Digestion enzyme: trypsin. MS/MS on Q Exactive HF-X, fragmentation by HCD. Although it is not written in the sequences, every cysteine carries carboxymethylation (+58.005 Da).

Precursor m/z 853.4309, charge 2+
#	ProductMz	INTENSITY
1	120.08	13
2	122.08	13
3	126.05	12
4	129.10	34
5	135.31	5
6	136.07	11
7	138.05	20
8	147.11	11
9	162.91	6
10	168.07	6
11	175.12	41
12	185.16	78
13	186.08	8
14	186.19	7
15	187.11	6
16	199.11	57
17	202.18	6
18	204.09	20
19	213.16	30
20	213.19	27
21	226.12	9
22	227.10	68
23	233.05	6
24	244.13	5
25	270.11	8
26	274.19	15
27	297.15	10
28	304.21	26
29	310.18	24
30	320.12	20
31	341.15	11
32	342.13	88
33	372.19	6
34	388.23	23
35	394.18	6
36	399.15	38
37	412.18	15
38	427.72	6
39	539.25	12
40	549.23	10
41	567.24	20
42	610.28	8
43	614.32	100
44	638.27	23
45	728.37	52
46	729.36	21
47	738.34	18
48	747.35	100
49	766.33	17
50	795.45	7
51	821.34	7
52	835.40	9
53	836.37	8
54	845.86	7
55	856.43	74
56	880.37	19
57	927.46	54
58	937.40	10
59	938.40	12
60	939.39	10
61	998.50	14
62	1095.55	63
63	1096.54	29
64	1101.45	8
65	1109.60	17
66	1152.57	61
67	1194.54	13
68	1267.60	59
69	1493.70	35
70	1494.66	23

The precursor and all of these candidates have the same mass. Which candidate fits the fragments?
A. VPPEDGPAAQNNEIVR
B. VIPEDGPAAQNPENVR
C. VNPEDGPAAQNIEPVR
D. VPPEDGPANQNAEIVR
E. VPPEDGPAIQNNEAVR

The answer is VIPEDGPAAQNPENVR, option B. Compare the matched b and y ions: 2 for A, 14 for B, 2 for C, 2 for D and 2 for E.

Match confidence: 99%
Peak assignments:
y1	175.12
y2	274.19
y3	388.23
y5	614.32
y6	728.37
y7	856.43
y8	927.46
y9	998.50
y10	1095.55
y11	1152.57
y12	1267.60
y14	1493.70
y14++	747.35
b2	213.16
y14-H2O++	738.34
a2	185.16
internal PE-CO	199.11
internal GPA	226.12
internal PE	227.10
internal DGP	270.11
internal GPAA	297.15
internal NPE	341.15
internal PED	342.13
internal PEDG	399.15
internal PEDGPA	567.24